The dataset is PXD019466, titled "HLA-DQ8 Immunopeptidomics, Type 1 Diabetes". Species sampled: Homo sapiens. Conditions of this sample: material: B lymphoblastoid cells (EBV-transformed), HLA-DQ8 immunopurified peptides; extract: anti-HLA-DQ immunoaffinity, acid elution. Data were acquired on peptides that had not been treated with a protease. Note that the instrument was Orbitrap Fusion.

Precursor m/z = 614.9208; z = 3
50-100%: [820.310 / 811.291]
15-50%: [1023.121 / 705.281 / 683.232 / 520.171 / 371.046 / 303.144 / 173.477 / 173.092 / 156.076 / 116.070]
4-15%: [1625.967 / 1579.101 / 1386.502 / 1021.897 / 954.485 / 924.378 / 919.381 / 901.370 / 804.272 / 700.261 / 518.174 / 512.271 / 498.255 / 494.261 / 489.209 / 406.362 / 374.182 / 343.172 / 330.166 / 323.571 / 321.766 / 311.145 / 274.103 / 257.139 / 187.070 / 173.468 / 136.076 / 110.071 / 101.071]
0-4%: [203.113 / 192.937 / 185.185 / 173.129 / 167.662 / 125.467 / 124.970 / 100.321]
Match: M(+15.99)EQDYQLVDESDAFH
Probability: 99%
Chemical formula: C78H111N19O31S; Precursor error: -0.5 ppm; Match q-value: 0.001; Protein match: Serglycin (SRGN, P10124); Residues: 116-130; Organism: Homo sapiens; Order not fixed by the main ion series: M1-D4, E10-S11
Identified fragments:
156.076,y1
303.144,y2
374.182,y3
489.209,y4
705.281,y6
820.310,y7
919.381,y8
520.171,b4
683.232,b5
811.291,b6
924.378,b7
901.370,y8-H2O
187.070,int(DA)
274.103,int(SDA)
101.071,imm(Q)
110.071,imm(H)
136.076,imm(Y)